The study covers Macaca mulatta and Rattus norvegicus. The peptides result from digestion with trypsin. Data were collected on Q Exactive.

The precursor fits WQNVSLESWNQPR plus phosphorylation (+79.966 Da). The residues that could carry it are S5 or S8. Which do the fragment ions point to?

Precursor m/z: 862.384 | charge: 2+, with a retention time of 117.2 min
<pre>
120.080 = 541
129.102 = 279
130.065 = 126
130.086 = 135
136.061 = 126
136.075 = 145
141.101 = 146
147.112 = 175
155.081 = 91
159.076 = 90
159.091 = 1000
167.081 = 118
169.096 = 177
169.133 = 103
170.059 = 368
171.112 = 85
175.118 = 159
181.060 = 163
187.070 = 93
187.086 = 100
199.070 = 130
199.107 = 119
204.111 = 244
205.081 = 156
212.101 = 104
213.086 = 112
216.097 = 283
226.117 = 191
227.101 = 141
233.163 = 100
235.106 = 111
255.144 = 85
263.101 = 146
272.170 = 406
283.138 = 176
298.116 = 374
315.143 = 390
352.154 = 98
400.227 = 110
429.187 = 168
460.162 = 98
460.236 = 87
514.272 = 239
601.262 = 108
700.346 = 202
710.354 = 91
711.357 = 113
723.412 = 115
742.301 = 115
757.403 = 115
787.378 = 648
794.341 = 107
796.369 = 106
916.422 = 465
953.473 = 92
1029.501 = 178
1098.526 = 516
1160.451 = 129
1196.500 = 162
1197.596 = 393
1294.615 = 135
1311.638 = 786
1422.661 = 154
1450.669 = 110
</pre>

Result: site S5, WQNVS[Phospho]LESWNQPR. With the modification on S5 there is a fit to y(6) at 787.378, y(7) at 916.422 and y(8) at 1029.501; with it on S8 there is not.

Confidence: 0.99
Marked peaks: 159.091 (W immonium); 175.118 (y(1)); 226.117 (QP internal); 255.144 (y(2)-NH3); 272.170 (y(2)); 298.116 (b(2)-NH3); 315.143 (b(2)); 400.227 (y(3)); 429.187 (b(3)); 514.272 (y(4)); 700.346 (y(5)); 710.354 (b(6)-H3PO4); 787.378 (y(6)); 916.422 (y(7)); 1029.501 (y(8)); 1098.526 (y(9)-H3PO4); 1196.500 (y(9)); 1197.596 (y(10)-H3PO4); 1311.638 (y(11)-H3PO4)